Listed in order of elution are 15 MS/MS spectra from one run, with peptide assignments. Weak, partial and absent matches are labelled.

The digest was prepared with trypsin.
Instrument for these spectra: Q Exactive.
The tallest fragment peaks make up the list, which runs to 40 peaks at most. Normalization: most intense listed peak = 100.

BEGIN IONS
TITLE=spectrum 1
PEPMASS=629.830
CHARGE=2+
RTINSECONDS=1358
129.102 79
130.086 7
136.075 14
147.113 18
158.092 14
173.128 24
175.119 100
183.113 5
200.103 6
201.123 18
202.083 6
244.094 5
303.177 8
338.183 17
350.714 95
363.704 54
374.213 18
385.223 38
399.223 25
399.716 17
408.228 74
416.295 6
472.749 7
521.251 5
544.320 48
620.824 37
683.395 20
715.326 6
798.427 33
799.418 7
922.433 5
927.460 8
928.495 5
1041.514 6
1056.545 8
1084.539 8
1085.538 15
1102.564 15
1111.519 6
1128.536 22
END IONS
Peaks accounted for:
ion	m/z
y1 +R	175.119
y2 +Q	303.177
y3 +A	374.213
y5 +GI	544.320
y6(2+) +R	350.714
y7(2+) +N[Deamidated]	408.228
y8(2+) +E	472.749
b2 +LS	201.123
b10	1084.539
y1-17	158.092
y6-17	683.395
y7-17	798.427
y7-17(2+)	399.716
y8-17	927.460
y9-17	1041.514
y9-17(2+)	521.251
y10-17	1128.536
b2-18	183.113
a2	173.128
a10	1056.545
p-18(2+)	620.824
int. AQ	200.103
int. SN	202.083
int. NE	244.094
Likeliest peptide: LSNEN[Deamidated]RGIAQR
Estimated confidence: high
Backbone bonds with an ion: 8 of 10 | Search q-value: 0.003 | Neutral mass: 1257.645 Da

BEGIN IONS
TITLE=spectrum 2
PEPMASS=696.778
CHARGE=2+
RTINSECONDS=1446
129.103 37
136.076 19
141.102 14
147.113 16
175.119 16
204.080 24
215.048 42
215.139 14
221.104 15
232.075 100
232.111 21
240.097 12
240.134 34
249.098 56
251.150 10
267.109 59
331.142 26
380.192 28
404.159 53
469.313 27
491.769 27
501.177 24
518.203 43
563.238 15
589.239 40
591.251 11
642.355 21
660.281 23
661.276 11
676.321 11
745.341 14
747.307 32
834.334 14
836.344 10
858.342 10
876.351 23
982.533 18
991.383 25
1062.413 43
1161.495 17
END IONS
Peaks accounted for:
ion	m/z
y1 +K	147.113
y3 +C[Carbamidomethyl]D[Dehydrated]	404.159
y4 +N	518.203
y5 +A	589.239
y6 +A	660.281
y7 +S	747.307
y8 +E	876.351
y9 +D	991.383
y10 +A	1062.413
y11 +V	1161.495
b2 +AC[Carbamidomethyl]	232.075
b3 +V	331.142
y1-18	129.103
y4-17	501.177
y8-18	858.342
a2	204.080
Likeliest peptide: AC[Carbamidomethyl]VADESAANC[Carbamidomethyl]D[Dehydrated]K
Estimated confidence: fairly high
Backbone bonds with an ion: 10 of 12 | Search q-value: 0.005 | Neutral mass: 1391.541 Da

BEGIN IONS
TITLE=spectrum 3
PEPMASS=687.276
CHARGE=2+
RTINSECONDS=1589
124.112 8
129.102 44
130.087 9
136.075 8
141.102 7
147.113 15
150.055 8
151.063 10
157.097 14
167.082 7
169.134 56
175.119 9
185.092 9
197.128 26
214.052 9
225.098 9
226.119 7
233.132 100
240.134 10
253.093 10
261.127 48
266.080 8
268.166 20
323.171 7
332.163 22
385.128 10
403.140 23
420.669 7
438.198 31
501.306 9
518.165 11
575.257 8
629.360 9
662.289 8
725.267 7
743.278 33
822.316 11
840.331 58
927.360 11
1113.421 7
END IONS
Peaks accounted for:
ion	m/z
y2 +SC[Carbamidomethyl]	266.080
y3 +H	403.140
y4 +D	518.165
y6 +PQ	743.278
y7 +P	840.331
y7(2+)	420.669
y8 +S	927.360
y10 +AD	1113.421
b2 +M[Oxidation]L	261.127
b3 +A	332.163
y3-18	385.128
y6-18	725.267
y7-18	822.316
b2-64	197.128
b3-64	268.166
a2	233.132
int. SP-28	157.097
int. SP-18	167.082
int. SP	185.092
int. HS	225.098
int. PQ	226.119
int. DH	253.093
int. PPQ	323.171
int. PPQD	438.198
int. PPQDH	575.257
int. PPQDHS	662.289
Likeliest peptide: M[Oxidation]LADSPPQDHSC[Carbamidomethyl]
Estimated confidence: high
Backbone bonds with an ion: 8 of 11 | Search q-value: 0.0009 | Neutral mass: 1372.537 Da

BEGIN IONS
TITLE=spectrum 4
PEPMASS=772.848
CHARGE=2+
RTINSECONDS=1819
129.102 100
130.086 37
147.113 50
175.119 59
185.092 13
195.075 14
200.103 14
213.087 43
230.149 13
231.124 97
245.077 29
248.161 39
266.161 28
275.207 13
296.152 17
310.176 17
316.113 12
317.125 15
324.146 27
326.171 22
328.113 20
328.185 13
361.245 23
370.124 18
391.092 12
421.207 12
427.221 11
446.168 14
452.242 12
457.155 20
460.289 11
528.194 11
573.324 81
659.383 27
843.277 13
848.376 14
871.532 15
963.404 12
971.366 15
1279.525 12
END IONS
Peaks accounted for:
ion	m/z
y1 +K	147.113
y2 +T	248.161
y3 +L	361.245
y5 +PD	573.324
y7 +C[Carbamidomethyl]D	848.376
y8 +D	963.404
b2 +KH	266.161
b3 +W	452.242
b7	971.366
y1-18	129.102
y1-17	130.086
y2-18	230.149
int. PDL	326.171
int. DPD	328.113
int. DC[Carbamidomethyl]D	391.092
int. PDLT	427.221
Likeliest peptide: KHWEDC[Carbamidomethyl]DPDLTK as its M+1 isotope
Estimated confidence: high
Backbone bonds with an ion: 8 of 11 | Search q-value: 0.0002 | Neutral mass: 1543.681 Da (M+1 peak)

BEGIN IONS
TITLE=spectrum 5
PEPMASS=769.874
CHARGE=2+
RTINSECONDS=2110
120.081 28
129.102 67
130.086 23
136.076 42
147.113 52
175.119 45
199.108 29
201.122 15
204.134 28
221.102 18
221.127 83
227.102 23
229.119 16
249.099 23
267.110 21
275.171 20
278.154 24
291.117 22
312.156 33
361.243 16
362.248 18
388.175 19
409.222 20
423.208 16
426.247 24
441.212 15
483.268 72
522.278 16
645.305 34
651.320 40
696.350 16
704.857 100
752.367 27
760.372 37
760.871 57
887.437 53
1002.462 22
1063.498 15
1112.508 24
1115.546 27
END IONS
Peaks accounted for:
ion	m/z
y1 +R	175.119
y4 +PPG	426.247
y5 +G	483.268
y8 +FQE	887.437
y9 +D	1002.462
y10 +L	1115.546
y12(2+) +HR	704.857
b2 +EH	267.110
b3 +R	423.208
b5 +LD	651.320
b9	1112.508
y4-17	409.222
y12-17(2+)	696.350
b2-18	249.099
b11-17(2+)	645.305
p-18(2+)	760.372
p-17(2+)	760.871
int. LD-28	201.122
int. LD	229.119
int. HRLD	522.278
imm. F	120.081
Likeliest peptide: EHRLDFQEGPPGR as its M+1 isotope
Estimated confidence: fairly high
Backbone bonds with an ion: 8 of 12 | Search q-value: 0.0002 | Neutral mass: 1537.733 Da (M+1 peak)

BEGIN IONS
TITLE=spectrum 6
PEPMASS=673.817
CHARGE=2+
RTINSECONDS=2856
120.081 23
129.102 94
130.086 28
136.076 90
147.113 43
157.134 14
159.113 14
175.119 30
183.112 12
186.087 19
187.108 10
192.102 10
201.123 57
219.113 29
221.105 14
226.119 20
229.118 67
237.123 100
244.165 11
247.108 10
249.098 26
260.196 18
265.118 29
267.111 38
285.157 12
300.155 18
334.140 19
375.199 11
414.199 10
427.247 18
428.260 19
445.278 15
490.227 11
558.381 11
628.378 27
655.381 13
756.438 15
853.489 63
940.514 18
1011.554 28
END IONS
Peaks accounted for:
ion	m/z
y1 +K	147.113
y3 +NN	375.199
y4 +D	490.227
b2 +TY	265.118
y1-18	129.102
y1-17	130.086
b2-18	247.108
b3-18	334.140
a2	237.123
imm. Y	136.076
Likeliest peptide: TYSVEYLDNNK as its M+1 isotope
Estimated confidence: medium
Neutral mass: 1345.619 Da (M+1 peak)

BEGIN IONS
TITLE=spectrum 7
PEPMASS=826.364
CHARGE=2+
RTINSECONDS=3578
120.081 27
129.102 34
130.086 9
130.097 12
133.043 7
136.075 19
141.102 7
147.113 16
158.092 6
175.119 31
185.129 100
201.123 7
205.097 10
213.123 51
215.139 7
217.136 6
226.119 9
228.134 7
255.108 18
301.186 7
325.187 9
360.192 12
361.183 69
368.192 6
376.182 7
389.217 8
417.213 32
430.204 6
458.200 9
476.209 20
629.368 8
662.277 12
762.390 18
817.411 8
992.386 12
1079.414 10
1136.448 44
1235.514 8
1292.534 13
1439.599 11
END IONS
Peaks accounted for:
ion	m/z
y1 +R	175.119
y3 +GE	361.183
y4 +D	476.209
y6 +GE	662.277
y10	992.386
y12 +GS	1136.448
y13 +V	1235.514
y14 +G	1292.534
y15 +F	1439.599
b2 +[Delta:H(2)C(2)]-SV	213.123
b3 +F	360.192
b4 +G	417.213
y1-17	158.092
y4-18	458.200
a2	185.129
a4	389.217
int. FG	205.097
imm. F	120.081
Likeliest peptide: [Delta:H(2)C(2)]-SVFGVGSGGSEGEDGER
Estimated confidence: medium
Neutral mass: 1650.713 Da

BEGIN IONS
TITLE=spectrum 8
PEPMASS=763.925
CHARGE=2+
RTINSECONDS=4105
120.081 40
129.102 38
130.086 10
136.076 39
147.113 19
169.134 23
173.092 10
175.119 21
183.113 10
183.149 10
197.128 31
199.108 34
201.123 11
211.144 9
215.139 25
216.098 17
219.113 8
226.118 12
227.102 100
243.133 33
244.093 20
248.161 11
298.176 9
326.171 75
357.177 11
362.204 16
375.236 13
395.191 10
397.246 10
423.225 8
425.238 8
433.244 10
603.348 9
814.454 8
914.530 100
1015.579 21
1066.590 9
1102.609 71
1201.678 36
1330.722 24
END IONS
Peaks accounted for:
ion	m/z
y1 +R	175.119
y3 +IS	375.236
y5 +VE	603.348
y8 +PTL	914.530
y9 +T	1015.579
y10 +S	1102.609
y11 +V	1201.678
y12 +Q[Deamidated]	1330.722
b2 +VP	197.128
b3 +Q[Deamidated]	326.171
b4 +V	425.238
a2	169.134
a3	298.176
a4	397.246
int. IS-18	183.113
int. TP	199.108
int. IS	201.123
int. TL	215.139
int. PQ[Deamidated]	227.102
int. EI	243.133
Likeliest peptide: VPQ[Deamidated]VSTPTLVEISR
Estimated confidence: high
Backbone bonds with an ion: 8 of 13 | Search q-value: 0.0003 | Neutral mass: 1525.835 Da

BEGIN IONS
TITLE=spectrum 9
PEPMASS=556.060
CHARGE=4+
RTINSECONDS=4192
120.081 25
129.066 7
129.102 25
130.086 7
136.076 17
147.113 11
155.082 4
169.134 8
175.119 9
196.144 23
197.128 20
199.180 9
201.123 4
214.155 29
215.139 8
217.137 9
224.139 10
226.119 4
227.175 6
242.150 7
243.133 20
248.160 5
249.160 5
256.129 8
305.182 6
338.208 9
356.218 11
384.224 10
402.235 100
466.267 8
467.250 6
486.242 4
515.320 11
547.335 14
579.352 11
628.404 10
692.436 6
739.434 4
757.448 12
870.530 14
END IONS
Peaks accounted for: -
Likeliest peptide: unidentified
Neutral mass: 2220.211 Da

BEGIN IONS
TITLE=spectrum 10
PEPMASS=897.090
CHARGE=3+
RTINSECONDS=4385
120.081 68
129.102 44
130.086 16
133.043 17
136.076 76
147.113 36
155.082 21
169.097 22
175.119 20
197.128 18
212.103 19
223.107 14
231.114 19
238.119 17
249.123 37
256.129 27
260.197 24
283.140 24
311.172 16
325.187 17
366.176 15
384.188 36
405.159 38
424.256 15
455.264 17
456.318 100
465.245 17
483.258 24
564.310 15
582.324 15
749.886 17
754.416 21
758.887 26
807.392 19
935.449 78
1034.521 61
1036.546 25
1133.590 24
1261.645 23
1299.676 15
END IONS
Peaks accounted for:
ion	m/z
y1 +K	147.113
y6	754.416
y9 +PAN	1036.546
b3 +C[Carbamidomethyl]PF	405.159
y1-18	129.102
y1-17	130.086
a1	133.043
int. PAN	283.140
int. PANPAL	564.310
imm. F	120.081
imm. Y	136.076
Likeliest peptide: C[Carbamidomethyl]PFPSRPDN[Deamidated]GFVNYPANPALYYK as its M+1 isotope
Estimated confidence: low
Could also be: C[Carbamidomethyl]PFPSRPDNGFVN[Deamidated]YPANPALYYK as its M+1 isotope - very low
Neutral mass: 2688.248 Da (M+1 peak)

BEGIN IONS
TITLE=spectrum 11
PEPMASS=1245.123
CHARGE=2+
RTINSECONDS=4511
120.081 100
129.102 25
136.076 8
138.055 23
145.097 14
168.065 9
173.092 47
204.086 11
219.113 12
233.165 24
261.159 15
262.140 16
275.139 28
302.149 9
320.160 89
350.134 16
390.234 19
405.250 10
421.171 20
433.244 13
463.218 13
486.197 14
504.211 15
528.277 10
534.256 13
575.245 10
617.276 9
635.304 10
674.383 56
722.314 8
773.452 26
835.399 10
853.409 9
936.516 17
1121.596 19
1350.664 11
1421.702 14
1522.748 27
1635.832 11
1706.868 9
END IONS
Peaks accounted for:
ion	m/z
y2 +DK	262.140
y3 +K	390.234
y6 +GNI	674.383
y7 +V	773.452
y8 +Y	936.516
y10 +NA	1121.596
y12 +ND	1350.664
y13 +A	1421.702
y14 +T	1522.748
y15 +I	1635.832
y16 +A	1706.868
b2 +TA	173.092
b3 +F	320.160
b4 +I	433.244
b6 +SD	635.304
b8 +FA	853.409
y1-18	129.102
b3-18	302.149
b8-18	835.399
a2	145.097
a4	405.250
int. AF	219.113
int. FI-28	233.165
int. FI	261.159
int. SDF	350.134
int. SDFA	421.171
int. FISD	463.218
imm. F	120.081
imm. Y	136.076
Likeliest peptide: TAFISDFAITANDNAYVGNIKDK as its M+1 isotope
Estimated confidence: high
Backbone bonds with an ion: 15 of 22 | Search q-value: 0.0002 | Neutral mass: 2488.231 Da (M+1 peak)

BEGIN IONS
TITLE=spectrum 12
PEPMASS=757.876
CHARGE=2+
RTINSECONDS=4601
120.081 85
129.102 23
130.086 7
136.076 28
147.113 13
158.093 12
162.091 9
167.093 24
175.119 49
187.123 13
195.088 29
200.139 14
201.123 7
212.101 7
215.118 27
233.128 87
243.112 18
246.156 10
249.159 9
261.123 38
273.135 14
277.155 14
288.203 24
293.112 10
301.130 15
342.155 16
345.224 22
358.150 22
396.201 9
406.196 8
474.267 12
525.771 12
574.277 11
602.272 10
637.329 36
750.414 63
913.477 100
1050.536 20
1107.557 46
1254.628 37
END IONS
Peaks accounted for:
ion	m/z
y1 +R	175.119
y2 +A	246.156
y3 +V	345.224
y4 +E	474.267
y5 +Y	637.329
y6 +L	750.414
y7 +Y	913.477
y8 +H	1050.536
y8(2+)	525.771
y9 +G	1107.557
y10 +F	1254.628
b2 +[Acetyl]-AF	261.123
b5 +FGH	602.272
y1-17	158.093
b2-18	243.112
a2	233.128
a5	574.277
int. GH-28	167.093
int. GH	195.088
int. YL-28	249.159
int. HY-28	273.135
int. YL	277.155
int. YE	293.112
int. HY	301.130
int. FGH	342.155
int. GHY	358.150
int. LYE	406.196
imm. F	120.081
imm. Y	136.076
Likeliest peptide: [Acetyl]-AFFGHYLYEVAR
Estimated confidence: fairly high
Backbone bonds with an ion: 10 of 11 | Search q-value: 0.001 | Neutral mass: 1513.737 Da

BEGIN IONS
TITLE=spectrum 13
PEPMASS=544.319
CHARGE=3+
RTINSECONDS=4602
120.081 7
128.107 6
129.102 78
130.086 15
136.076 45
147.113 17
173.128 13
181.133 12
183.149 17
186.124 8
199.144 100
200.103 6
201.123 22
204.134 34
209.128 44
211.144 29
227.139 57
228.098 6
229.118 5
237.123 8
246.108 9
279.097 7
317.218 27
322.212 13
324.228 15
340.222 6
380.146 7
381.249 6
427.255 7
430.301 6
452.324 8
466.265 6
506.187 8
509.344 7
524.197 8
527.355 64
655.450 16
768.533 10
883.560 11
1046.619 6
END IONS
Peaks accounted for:
ion	m/z
y1 +K	147.113
y2 +G	204.134
y3 +L	317.218
y4 +L	430.301
y5 +P	527.355
y6 +K	655.450
y7 +L	768.533
y8 +D	883.560
y9 +Y	1046.619
b2 +[Delta:H(2)C(2)]-LS	227.139
b3 +I	340.222
b4 +S	427.255
y1-18	129.102
y1-17	130.086
y2-18	186.124
b2-18	209.128
b3-18	322.212
b5-18	466.265
a2	199.144
int. SI-28	173.128
int. PL-28	183.149
int. SI	201.123
int. PL	211.144
int. SGT-18	228.098
int. DL	229.118
int. SGT	246.108
int. YD	279.097
int. PLL	324.228
int. TYD	380.146
int. PLLG	381.249
int. LKPL	452.324
imm. Y	136.076
Likeliest peptide: [Delta:H(2)C(2)]-LSISGTYDLKPLLGK
Estimated confidence: fairly high
Backbone bonds with an ion: 12 of 14 | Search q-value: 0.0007 | Neutral mass: 1629.935 Da

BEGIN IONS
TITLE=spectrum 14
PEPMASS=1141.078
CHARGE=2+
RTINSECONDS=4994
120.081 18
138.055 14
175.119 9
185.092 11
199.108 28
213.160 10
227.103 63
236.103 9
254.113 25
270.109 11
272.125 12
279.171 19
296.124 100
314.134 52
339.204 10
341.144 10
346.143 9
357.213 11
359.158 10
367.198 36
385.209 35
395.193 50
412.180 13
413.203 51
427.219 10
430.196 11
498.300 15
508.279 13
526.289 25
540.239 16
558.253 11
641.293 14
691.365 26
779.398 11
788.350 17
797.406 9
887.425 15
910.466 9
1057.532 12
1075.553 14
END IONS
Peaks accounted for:
ion	m/z
y2 +IF	279.171
y6	691.365
b4	359.158
b5 +A	430.196
b7 +GA	558.253
b12	1075.553
b3-18	270.109
b4-18	341.144
b5-18	412.180
b7-18	540.239
b8-18	641.293
b9-18	788.350
b10-18	887.425
b12-18	1057.532
int. EAA-18	254.113
int. EAA	272.125
int. PES-18	296.124
int. PES	314.134
int. PSSL	385.209
int. PESV	413.203
int. SLPE	427.219
int. PESVI	526.289
imm. F	120.081
Likeliest peptide: GTEAAGATFVGIMPSSLPESVIF
Estimated confidence: fairly high
Backbone bonds with an ion: 6 of 22 | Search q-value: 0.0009 | Neutral mass: 2280.141 Da

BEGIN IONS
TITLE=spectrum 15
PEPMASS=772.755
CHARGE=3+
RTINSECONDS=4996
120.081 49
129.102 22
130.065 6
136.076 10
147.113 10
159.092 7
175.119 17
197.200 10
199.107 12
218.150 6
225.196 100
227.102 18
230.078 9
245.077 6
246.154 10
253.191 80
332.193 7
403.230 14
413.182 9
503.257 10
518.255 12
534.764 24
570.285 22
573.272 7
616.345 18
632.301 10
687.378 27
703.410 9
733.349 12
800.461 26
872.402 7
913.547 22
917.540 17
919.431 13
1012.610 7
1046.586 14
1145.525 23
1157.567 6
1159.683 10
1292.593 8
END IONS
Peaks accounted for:
ion	m/z
y1 +R	175.119
y2 +A	246.154
y4 +QE	503.257
y5 +L	616.345
y6 +A	687.378
y7 +I	800.461
y8 +L	913.547
y9 +V	1012.610
y10 +F	1159.683
b8	872.402
b11 +LTA	1157.567
b10-18(2+)	534.764
b11-18(2+)	570.285
imm. F	120.081
Likeliest peptide: [Carbamyl]-NSVEKEAALTAFVLIALQEAR
Estimated confidence: medium
Could also be: NSVEK[Carbamyl]EAALTAFVLIALQEAR - very low
The peaks do not settle the modification site.
Neutral mass: 2315.243 Da